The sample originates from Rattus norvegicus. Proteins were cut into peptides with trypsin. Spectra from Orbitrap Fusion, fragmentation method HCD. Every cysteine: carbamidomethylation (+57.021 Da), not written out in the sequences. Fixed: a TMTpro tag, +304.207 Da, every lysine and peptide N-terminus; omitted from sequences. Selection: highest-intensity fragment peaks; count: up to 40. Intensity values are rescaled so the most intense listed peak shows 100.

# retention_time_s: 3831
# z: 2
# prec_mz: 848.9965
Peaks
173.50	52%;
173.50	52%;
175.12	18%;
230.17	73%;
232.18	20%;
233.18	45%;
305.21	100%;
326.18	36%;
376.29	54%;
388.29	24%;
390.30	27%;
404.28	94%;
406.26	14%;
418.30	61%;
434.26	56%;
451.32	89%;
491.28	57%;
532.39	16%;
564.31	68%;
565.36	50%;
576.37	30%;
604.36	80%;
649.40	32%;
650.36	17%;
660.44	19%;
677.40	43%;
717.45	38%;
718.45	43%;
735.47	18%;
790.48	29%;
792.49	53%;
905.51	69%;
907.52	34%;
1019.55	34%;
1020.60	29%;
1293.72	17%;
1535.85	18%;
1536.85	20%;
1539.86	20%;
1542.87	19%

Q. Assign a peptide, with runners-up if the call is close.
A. VCILDGGINK
P(correct): 0.99

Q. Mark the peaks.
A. intact tag at 305.21, a1 at 376.29, b1 at 404.28, y1 at 451.32, b2 at 564.31, y2 at 565.36, a3 at 649.40, b3 at 677.40, y4 at 735.47, b4 at 790.48, y5 at 792.49, b5 at 905.51, y6 at 907.52, b7 at 1019.55, y7 at 1020.60, y9 at 1293.72

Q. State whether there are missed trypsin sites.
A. Zero missed sites.

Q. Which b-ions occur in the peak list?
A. b1, b2, b3, b4, b5 and b7.

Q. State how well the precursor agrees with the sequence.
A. theoretical_mz=848.9992; error=-3.2 ppm.

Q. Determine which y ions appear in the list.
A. y1, y2, y4, y5, y6, y7 and y9.